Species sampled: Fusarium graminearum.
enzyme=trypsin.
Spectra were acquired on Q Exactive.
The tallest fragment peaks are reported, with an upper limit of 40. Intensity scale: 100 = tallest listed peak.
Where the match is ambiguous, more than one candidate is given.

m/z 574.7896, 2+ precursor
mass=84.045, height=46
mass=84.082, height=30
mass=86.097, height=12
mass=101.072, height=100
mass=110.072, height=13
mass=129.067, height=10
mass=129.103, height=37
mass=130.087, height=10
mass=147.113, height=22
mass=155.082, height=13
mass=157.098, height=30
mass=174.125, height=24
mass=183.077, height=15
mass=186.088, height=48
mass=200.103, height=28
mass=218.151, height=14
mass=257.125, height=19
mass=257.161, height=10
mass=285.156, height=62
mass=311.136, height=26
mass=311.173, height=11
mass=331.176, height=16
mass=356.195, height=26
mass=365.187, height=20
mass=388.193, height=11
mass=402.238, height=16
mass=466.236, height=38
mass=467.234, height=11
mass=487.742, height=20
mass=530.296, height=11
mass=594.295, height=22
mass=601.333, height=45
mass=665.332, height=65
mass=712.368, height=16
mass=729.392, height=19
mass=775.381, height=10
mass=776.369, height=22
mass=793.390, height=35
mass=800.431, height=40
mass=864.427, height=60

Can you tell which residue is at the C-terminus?
Lysine, i.e. K.

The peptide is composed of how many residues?
Number of residues: 11.

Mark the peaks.
147.113,y1
218.151,y2
365.187,y3
466.236,y4
594.295,y5
665.332,y6
793.390,y7
864.427,y8
157.098,b2
285.156,b3
356.195,b4
130.087,y1-NH3
402.238,y4-CH4SO
530.296,y5-CH4SO
601.333,y6-CH4SO
729.392,y7-CH4SO
775.381,y7-H2O
776.369,y7-NH3
388.193,y7-H2O++
800.431,y8-CH4SO
487.742,y9-H2O++
129.103,a2
257.161,a3
186.088,internal GQ
200.103,internal QA
257.125,internal GQA
84.045,immonium Q-NH3
84.082,immonium K-NH3
101.072,immonium Q

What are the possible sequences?
#1 VGQAQAQTM[Oxidation]AK (high)

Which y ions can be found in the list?
y1, y2, y3, y4, y5, y6, y7 and y8.